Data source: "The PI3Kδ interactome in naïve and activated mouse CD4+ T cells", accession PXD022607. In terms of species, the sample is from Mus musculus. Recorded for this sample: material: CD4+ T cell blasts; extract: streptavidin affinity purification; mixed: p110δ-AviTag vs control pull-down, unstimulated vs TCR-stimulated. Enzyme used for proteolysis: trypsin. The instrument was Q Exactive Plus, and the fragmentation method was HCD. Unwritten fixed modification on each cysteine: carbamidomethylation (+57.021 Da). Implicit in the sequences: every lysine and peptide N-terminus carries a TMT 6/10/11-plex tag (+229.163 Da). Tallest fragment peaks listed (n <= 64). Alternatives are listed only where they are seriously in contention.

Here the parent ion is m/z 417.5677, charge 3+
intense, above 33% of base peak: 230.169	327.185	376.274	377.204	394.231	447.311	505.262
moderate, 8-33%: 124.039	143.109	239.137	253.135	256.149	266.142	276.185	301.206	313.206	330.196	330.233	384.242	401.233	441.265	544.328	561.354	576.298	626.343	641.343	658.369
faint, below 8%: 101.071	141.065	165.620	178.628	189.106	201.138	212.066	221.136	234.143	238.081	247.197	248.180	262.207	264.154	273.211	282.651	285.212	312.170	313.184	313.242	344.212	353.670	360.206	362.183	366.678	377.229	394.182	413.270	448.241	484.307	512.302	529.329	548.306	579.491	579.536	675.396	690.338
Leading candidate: M[Oxidation]QANNAK - near certain, 98%
From protein: Large ribosomal subunit protein eL29 (Rpl29, P47915); Protein's organism: Mus musculus; Residues the ladder does not order: none
Peak labels:
imm(Q)	101.071
intact tag	230.169
y1	376.274
b1	377.204
b2-CH4SO	441.265
y2	447.311
b2	505.262
b3-CH4SO	512.302
y3-NH3	544.328
a3	548.306
y3	561.354
b3	576.298
b4-CH4SO	626.343
y4-NH3	658.369
y4	675.396
b4	690.338